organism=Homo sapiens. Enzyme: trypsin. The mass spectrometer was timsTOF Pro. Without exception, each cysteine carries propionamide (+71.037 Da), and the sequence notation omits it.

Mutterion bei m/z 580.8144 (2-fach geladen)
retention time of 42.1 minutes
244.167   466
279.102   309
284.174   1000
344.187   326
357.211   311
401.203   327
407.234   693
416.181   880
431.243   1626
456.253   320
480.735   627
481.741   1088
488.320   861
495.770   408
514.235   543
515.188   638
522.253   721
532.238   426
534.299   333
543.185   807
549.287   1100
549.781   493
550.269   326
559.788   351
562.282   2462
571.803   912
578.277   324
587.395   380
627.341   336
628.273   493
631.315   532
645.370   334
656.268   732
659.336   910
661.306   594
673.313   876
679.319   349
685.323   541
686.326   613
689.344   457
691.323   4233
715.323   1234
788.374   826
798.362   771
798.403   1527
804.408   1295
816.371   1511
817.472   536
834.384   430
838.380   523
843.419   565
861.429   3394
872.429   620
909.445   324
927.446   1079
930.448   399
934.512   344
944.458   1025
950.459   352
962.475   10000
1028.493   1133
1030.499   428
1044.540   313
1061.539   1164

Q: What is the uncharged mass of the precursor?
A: It is 1159.614 Da, since (m/z − 1.00728) × 2 gives that value.

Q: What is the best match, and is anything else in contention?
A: VVTGIEMFHK
Reliability: 99%

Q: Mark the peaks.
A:
ion	m/z
y8	962.475
y5	691.323
y7	861.429
y4	562.282
y3	431.243
y6	804.408
y9	1061.539
y8++	481.741
y8-H2O	944.458
y2	284.174
precursor-H2O++	571.803
y5-H2O	673.313
y7-H2O	843.419
int(TGIE)	401.203
b4	357.211

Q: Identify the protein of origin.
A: Elongation factor Tu, mitochondrial (TUFM, P49411), residues 305 to 314.

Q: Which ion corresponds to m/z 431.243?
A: The m/z 431.243 peak is y3, meaning the last 3 residues (FHK), charge 1+.